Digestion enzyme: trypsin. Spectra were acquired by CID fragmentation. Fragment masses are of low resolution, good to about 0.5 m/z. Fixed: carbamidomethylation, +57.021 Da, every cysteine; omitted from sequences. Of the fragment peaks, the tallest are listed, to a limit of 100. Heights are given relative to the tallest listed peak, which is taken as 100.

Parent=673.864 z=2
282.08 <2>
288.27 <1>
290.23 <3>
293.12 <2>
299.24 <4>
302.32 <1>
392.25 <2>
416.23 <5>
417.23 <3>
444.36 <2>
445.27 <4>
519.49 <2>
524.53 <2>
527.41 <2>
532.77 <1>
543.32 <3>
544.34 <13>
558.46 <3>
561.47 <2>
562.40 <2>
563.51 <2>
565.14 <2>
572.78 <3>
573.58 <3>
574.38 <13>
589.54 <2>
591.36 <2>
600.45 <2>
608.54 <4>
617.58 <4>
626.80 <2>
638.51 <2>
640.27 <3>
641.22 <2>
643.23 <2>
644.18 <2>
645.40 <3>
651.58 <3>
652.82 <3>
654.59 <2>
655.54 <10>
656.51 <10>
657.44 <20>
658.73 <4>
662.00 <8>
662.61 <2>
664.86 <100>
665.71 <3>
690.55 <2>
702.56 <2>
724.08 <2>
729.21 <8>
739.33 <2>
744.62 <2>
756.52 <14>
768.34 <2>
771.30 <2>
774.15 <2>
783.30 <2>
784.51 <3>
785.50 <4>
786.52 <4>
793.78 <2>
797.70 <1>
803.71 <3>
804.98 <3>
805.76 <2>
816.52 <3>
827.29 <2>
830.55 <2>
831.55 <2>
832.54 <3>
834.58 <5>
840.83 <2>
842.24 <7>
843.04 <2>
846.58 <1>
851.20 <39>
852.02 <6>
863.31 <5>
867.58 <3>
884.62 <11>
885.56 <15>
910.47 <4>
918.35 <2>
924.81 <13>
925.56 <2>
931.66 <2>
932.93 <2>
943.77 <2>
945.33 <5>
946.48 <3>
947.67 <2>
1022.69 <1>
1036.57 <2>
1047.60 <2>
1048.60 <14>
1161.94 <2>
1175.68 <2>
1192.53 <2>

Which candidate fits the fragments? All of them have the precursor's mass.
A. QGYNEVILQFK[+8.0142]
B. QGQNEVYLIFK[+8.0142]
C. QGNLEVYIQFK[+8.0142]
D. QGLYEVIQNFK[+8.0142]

The answer is QGLYEVIQNFK[+8.0142], option D. How many b and y ions match? 6 for A, 5 for B, 8 for C and 15 for D.

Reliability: 99%
Ions assigned: 416.23: y3, 544.34: y4, 657.44: y5, 756.52: y6, 885.56: y7, 1048.60: y8, 299.24: b3, 591.36: b5, 527.41: y4-NH3, 867.58: y7-H2O, 444.36: b4-H2O, 445.27: b4-NH3, 574.38: b5-NH3, 785.50: b7-H2O, 786.52: b7-NH3, 664.86: precursor-H2O++